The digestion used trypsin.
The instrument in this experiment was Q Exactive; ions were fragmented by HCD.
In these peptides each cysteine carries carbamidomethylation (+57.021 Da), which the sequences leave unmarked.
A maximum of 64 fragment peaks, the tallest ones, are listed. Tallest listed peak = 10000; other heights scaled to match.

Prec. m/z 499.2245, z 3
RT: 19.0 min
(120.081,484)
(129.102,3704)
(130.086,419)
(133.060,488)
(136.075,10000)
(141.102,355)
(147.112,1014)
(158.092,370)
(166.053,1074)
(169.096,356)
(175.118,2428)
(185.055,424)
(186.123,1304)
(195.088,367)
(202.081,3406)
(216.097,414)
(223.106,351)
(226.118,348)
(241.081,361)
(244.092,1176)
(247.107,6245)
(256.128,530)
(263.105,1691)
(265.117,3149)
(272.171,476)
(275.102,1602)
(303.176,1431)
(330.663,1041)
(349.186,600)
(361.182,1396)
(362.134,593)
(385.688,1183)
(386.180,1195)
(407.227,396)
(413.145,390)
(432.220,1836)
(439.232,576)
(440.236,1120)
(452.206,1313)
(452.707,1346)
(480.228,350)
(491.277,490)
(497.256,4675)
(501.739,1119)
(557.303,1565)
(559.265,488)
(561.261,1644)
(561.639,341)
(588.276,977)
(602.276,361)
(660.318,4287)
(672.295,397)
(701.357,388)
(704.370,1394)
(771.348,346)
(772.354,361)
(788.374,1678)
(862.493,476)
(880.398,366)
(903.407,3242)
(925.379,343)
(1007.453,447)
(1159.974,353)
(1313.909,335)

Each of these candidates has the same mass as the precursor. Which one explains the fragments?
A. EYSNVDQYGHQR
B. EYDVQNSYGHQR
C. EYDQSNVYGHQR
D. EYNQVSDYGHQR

Candidate A. Matched fragment ions of the b and y series: 11 for A, 7 for B, 7 for C and 7 for D.

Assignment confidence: very high
Assignments: [(175.12, "y1"), (303.18, "y2"), (440.24, "y3"), (497.26, "y4"), (660.32, "y5"), (330.66, "y5^2+"), (788.37, "y6"), (903.41, "y7"), (452.21, "y7^2+"), (501.74, "y8^2+"), (602.28, "y10^2+"), (158.09, "y1-NH3"), (480.23, "y4-NH3"), (771.35, "y6-NH3"), (386.18, "y6-NH3^2+"), (275.10, "b2-H2O"), (362.13, "b3-H2O"), (265.12, "a2"), (195.09, "GH internal"), (202.08, "SN internal"), (216.10, "DQ-CO internal"), (244.09, "DQ internal"), (136.08, "Imm-Y"), (452.71, "y7^2+ isotope")]